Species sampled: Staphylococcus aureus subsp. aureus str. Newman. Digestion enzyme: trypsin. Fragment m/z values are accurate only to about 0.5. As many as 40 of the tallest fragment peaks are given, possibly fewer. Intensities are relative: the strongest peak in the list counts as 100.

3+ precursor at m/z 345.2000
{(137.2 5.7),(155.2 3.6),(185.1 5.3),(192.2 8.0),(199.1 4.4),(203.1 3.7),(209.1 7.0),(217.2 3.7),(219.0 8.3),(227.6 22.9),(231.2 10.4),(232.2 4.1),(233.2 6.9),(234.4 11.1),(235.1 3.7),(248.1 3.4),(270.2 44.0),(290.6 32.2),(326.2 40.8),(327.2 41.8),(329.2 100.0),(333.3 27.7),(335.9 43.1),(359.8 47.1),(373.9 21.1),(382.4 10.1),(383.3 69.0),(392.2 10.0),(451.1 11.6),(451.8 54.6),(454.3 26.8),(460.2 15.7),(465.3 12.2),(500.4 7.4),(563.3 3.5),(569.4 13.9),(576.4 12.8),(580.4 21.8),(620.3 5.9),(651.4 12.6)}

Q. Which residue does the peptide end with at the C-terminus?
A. It is lysine (K).

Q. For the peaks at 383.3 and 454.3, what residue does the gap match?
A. The interval measures 71.0 and matches alanine (A), residue mass 71.0.

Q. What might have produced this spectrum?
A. NK[Label:13C(6)15N(2)]ITDAIDK[Label:13C(6)15N(2)]
Est. probability: 0.99

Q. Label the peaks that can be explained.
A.
137.2 → y1-H2O
155.2 → y1
192.2 → y3++
227.6 → y4++
270.2 → y2
290.6 → b5++
326.2 → b6++
335.9 → y6++
373.9 → b7-H2O++
383.3 → y3
392.2 → y7++
454.3 → y4
460.2 → y8++
465.3 → b4
563.3 → b5-NH3
569.4 → y5
580.4 → b5
651.4 → b6

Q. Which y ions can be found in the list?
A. y1, y2, y3, y4, y5, y6, y7 and y8.